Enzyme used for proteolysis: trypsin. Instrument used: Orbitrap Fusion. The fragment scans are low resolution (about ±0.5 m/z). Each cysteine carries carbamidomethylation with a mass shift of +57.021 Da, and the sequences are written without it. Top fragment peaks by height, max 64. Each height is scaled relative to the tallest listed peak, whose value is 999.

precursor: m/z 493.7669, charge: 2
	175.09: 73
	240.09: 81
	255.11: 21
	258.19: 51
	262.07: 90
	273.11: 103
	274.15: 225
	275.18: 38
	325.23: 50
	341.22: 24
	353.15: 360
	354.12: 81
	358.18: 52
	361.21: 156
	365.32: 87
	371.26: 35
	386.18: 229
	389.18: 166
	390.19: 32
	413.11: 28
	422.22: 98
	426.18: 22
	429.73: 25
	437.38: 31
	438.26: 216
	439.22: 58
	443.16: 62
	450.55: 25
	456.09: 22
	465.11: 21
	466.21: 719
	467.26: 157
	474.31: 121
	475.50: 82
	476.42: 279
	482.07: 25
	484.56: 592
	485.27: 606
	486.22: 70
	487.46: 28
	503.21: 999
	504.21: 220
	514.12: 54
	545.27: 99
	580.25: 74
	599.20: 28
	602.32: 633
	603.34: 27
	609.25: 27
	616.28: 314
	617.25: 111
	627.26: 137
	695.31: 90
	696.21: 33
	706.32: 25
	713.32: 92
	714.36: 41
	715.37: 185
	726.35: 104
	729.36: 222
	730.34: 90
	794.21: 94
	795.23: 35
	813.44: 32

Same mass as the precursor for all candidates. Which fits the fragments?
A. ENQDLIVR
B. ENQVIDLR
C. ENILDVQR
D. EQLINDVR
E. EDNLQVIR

Answer: D (EQLINDVR).

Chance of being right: 99%
Ions assigned: y1 = 175.09, b2-18 = 240.09, b2 = 258.19, y2 = 274.15, b3-18 = 353.15, y6^2 = 365.32, y3 = 389.18, y3 13C = 390.19, b4-18 = 466.21, precursor-18^2 = 484.56, y4 = 503.21, y4 13C = 504.21, b5-18 = 580.25, y5-17 = 599.20, y5 = 616.28, y5 13C = 617.25, b6-18 = 695.31, b6 = 713.32, b6 13C = 714.36, y6 = 729.36, y6 13C = 730.34